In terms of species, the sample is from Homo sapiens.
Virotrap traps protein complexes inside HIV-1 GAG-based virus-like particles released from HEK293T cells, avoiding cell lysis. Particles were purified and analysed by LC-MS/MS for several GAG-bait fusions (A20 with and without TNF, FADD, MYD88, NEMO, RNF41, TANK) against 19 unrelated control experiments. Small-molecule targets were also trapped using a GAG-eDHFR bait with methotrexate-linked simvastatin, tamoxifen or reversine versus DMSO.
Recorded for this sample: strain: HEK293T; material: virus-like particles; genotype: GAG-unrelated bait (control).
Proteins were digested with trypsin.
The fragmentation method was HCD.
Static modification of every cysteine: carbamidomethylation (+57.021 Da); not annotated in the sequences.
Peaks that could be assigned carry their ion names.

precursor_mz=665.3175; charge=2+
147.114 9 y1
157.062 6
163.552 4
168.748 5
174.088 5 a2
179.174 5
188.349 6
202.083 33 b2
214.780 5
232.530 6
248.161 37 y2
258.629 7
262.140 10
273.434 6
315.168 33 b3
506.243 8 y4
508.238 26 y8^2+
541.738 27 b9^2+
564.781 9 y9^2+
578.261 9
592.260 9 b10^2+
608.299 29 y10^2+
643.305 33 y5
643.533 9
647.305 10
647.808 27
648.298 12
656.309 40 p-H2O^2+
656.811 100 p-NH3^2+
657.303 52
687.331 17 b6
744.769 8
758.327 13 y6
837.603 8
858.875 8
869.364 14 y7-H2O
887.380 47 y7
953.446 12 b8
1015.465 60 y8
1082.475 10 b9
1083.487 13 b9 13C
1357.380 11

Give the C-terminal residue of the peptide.
The residue is lysine (K).

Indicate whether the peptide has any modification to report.
No.

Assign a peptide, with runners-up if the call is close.
  NSLKEDHEETK (0.99)

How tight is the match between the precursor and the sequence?
theoretical_mz=665.3177; error=-0.3 ppm.

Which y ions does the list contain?
y1, y2, y4, y5, y6, y7, y8, y9 and y10.

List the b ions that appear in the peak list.
b2, b3, b6, b8, b9 and b10.